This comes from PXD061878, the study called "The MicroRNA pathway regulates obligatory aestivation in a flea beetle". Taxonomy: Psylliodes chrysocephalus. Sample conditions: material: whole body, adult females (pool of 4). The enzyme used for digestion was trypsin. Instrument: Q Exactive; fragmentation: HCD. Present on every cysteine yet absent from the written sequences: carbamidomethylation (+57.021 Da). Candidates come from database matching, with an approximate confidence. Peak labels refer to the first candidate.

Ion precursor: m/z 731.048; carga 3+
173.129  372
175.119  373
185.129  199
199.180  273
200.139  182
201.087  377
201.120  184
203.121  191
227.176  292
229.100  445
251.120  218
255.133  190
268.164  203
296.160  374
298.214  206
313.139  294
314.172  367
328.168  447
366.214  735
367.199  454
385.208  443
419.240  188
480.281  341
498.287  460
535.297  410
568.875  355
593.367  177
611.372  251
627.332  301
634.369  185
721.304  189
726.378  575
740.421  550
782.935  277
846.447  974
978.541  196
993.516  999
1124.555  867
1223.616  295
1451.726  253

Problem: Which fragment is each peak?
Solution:
* 175.119 = y1 +R
* 535.297 = y4 +NFV
* 634.369 = y5 +V
* 366.214 = y6^2 +P
* 846.447 = y7 +D
* 993.516 = y8 +F
* 1124.555 = y9 +M
* 1223.616 = y10 +V
* 1451.726 = y12 +PM
* 201.087 = b2 +EA
* 314.172 = b3 +I
* 385.208 = b4 +A
* 498.287 = b5 +L
* 611.372 = b6 +L
* 740.421 = b7 +E
* 296.160 = b3-18
* 367.199 = b4-18
* 480.281 = b5-18
* 593.367 = b6-18
* 185.129 = internal AI
* 199.180 = internal LL-28
* 227.176 = internal LL
* 229.100 = internal PM
* 298.214 = internal IAL
* 328.168 = internal PMV
* 721.304 = internal PMVMFD

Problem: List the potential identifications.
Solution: EAIALLEPMVMFDPVNFVR
Assignment confidence: 0.99

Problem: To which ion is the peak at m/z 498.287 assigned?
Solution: m/z 498.287, ion b5, the first 5 residues (EAIAL), charge 1+.